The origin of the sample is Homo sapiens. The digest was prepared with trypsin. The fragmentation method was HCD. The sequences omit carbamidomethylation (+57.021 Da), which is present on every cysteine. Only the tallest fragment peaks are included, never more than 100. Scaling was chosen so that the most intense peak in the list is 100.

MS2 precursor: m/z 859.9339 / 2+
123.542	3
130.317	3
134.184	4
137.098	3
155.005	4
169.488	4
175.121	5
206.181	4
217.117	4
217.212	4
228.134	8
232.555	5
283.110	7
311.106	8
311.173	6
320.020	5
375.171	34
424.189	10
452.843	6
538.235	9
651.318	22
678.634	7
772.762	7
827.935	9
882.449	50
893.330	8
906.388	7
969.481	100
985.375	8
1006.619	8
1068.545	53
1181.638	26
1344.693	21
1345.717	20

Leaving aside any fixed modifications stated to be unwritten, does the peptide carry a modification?
Yes. Mods: oxidation on M3.

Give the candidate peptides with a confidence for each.
1. NLM(+15.99)YLVSPSSEHLGR | 0.99

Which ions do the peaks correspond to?
mz,ion
175.121,y1
228.134,b2
283.110,int(M(+15.99)Y-CO)
311.106,int(M(+15.99)Y)
311.173,b3-CH4SO
375.171,b3
424.189,int(LM(+15.99)Y)
538.235,b4
651.318,b5
827.935,prec-CH4SO++
882.449,y8
969.481,y9
1068.545,y10
1181.638,y11
1344.693,y12

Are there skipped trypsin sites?
Count: 0.

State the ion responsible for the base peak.
It is y9 at m/z 969.481: the last 9 residues (SPSSEHLGR), charge 1+.